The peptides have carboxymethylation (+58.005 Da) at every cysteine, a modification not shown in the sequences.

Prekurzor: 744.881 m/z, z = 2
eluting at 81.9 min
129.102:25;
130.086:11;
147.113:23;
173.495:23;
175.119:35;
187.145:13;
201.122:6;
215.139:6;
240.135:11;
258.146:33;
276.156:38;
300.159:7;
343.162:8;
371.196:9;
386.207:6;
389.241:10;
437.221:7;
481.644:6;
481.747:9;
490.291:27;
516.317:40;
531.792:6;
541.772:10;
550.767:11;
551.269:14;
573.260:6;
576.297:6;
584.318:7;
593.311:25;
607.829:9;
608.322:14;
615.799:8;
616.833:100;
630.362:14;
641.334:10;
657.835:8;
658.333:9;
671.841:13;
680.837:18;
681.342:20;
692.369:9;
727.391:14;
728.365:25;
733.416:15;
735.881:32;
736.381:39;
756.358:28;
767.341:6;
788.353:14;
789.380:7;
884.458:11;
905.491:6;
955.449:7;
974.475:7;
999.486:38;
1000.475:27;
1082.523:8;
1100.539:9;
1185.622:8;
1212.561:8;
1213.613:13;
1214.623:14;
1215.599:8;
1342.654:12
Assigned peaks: y1 147.113, y2 276.156, y3 389.241, y4 490.291, y6 733.416, y10++ 616.833, b5 641.334, b6 756.358, b7 884.458, b8 999.486, b9 1100.539, b9++ 550.767, b10 1213.613, b11 1342.654, b11++ 671.841, y1-H2O 129.102, y1-NH3 130.086, y2-H2O 258.146, y10-H2O 1214.623, y10-H2O++ 607.829, y10-NH3++ 608.322, b9-H2O 1082.523, b9-H2O++ 541.772, a6 728.365, a10 1185.622, precursor-H2O++ 735.881, precursor-NH3++ 736.381, internal TI-CO 187.145, internal TI 215.139, b9++ isotope 551.269
Top candidate: (+27.99)-LDLRDDKDTIEK (prob. 0.85)
Molecular formula: C62H105N17O25; Monoisotopic mass: 1487.7468 Da; Bond coverage: 8 of 11; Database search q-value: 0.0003; Neutral mass: 1487.747 Da

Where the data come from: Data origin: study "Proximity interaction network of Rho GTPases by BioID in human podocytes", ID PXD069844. Organism of origin: Homo sapiens. Conditions of this sample: material: immortalized podocytes, streptavidin pulldown; treatment: BioID bait Rac1; genotype: wild type. Proteolytic enzyme: trypsin. Tandem mass spectra were obtained on Orbitrap Fusion.